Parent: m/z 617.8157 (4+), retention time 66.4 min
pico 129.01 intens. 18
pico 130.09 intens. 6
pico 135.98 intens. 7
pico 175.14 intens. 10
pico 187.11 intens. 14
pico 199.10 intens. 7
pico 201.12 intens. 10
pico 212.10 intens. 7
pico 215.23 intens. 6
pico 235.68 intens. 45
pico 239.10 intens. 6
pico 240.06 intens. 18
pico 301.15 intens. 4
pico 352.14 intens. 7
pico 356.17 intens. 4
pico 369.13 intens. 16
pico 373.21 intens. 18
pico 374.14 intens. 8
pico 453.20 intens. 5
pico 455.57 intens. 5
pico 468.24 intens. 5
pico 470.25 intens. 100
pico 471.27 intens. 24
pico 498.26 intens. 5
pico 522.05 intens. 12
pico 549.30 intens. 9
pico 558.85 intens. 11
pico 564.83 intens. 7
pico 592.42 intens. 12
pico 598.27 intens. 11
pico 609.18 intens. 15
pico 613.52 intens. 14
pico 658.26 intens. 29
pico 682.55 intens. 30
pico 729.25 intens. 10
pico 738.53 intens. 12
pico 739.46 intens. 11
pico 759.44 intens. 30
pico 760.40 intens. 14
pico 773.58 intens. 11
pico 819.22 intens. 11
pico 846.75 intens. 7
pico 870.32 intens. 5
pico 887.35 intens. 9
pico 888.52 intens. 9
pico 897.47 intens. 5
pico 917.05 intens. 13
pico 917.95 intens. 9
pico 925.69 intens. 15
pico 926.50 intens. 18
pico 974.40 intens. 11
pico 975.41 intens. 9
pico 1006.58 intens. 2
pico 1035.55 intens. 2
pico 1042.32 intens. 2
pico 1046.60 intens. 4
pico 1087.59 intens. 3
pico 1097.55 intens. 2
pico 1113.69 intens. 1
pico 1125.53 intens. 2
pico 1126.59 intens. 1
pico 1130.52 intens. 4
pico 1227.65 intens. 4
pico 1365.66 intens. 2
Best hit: QQEVFDLIRDHISQTGMPPTR (very high, 99%)
Mods: none
Calculated monoisotopic mass: 2467.2278 Da
Matched intensity: 60%
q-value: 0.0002
Peaks accounted for:
pico 129.01 intens. 18 = b2(2+)
pico 130.09 intens. 6 = none
pico 135.98 intens. 7 = none
pico 175.14 intens. 10 = y1
pico 187.11 intens. 14 = y3(2+)
pico 199.10 intens. 7 = none
pico 201.12 intens. 10 = none
pico 212.10 intens. 7 = none
pico 215.23 intens. 6 = none
pico 235.68 intens. 45 = y4(2+)
pico 239.10 intens. 6 = b2-18
pico 240.06 intens. 18 = b2-17
pico 301.15 intens. 4 = y5(2+)
pico 352.14 intens. 7 = none
pico 356.17 intens. 4 = y3-17
pico 369.13 intens. 16 = b3-17
pico 373.21 intens. 18 = y3
pico 374.14 intens. 8 = none
pico 453.20 intens. 5 = y4-17
pico 455.57 intens. 5 = none
pico 468.24 intens. 5 = b4-17
pico 470.25 intens. 100 = y4
pico 471.27 intens. 24 = y4 13C
pico 498.26 intens. 5 = none
pico 522.05 intens. 12 = none
pico 549.30 intens. 9 = none
pico 558.85 intens. 11 = none
pico 564.83 intens. 7 = none
pico 592.42 intens. 12 = none
pico 598.27 intens. 11 = none
pico 609.18 intens. 15 = none
pico 613.52 intens. 14 = none
pico 658.26 intens. 29 = y6
pico 682.55 intens. 30 = b11-18(2+)
pico 729.25 intens. 10 = b6-18
pico 738.53 intens. 12 = none
pico 739.46 intens. 11 = none
pico 759.44 intens. 30 = y7
pico 760.40 intens. 14 = y7 13C
pico 773.58 intens. 11 = none
pico 819.22 intens. 11 = none
pico 846.75 intens. 7 = none
pico 870.32 intens. 5 = y8-17
pico 887.35 intens. 9 = y8
pico 888.52 intens. 9 = none
pico 897.47 intens. 5 = none
pico 917.05 intens. 13 = none
pico 917.95 intens. 9 = none
pico 925.69 intens. 15 = b16-18(2+)
pico 926.50 intens. 18 = none
pico 974.40 intens. 11 = y9
pico 975.41 intens. 9 = none
pico 1006.58 intens. 2 = none
pico 1035.55 intens. 2 = none
pico 1042.32 intens. 2 = none
pico 1046.60 intens. 4 = none
pico 1087.59 intens. 3 = y10
pico 1097.55 intens. 2 = none
pico 1113.69 intens. 1 = none
pico 1125.53 intens. 2 = none
pico 1126.59 intens. 1 = none
pico 1130.52 intens. 4 = none
pico 1227.65 intens. 4 = b10-17
pico 1365.66 intens. 2 = none

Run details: The enzyme used for digestion was trypsin. Instrument = Orbitrap Fusion; fragmentation = HCD. Fragment tolerance: 0.5 m/z.